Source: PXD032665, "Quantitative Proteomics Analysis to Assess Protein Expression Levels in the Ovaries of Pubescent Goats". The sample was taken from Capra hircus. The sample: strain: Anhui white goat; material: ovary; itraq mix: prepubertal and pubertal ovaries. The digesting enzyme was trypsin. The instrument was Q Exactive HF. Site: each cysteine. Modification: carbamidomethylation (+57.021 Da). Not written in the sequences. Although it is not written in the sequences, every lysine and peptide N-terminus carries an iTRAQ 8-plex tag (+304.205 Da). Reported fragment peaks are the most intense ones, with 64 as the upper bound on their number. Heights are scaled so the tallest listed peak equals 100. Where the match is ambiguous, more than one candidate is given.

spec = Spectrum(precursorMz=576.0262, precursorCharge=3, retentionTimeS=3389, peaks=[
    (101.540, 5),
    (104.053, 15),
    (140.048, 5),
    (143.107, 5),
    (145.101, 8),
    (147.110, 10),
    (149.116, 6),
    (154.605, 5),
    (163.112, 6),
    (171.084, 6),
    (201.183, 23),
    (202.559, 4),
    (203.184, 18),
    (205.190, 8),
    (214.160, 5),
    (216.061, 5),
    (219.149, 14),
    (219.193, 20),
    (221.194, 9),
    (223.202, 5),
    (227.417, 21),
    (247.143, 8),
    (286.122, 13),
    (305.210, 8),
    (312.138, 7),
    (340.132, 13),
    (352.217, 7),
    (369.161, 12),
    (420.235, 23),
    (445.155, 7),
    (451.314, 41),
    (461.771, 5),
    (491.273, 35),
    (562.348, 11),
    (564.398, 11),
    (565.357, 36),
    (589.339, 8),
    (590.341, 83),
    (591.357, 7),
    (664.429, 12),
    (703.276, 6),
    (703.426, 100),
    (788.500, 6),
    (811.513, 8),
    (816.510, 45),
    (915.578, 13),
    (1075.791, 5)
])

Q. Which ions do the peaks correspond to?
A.
451.31: y1+ +K
565.36: y2+ +N
664.43: y3+ +V
420.24: b1+ +D
491.27: b2+ +A
590.34: b3+ +V
703.43: b4+ +L
816.51: b5+ +L
915.58: b6+ +V
562.35: a3+
219.15: int VF-CO
247.14: int VF
305.21: whole tag

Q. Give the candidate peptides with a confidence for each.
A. DAVLLVFVNK (99%)

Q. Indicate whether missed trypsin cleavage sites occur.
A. There are none.

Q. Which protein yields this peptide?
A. ADP-ribosylation factor 2 (A0A8C2PK07), residues 118 to 127 (not unique: other genes encoding it, 2).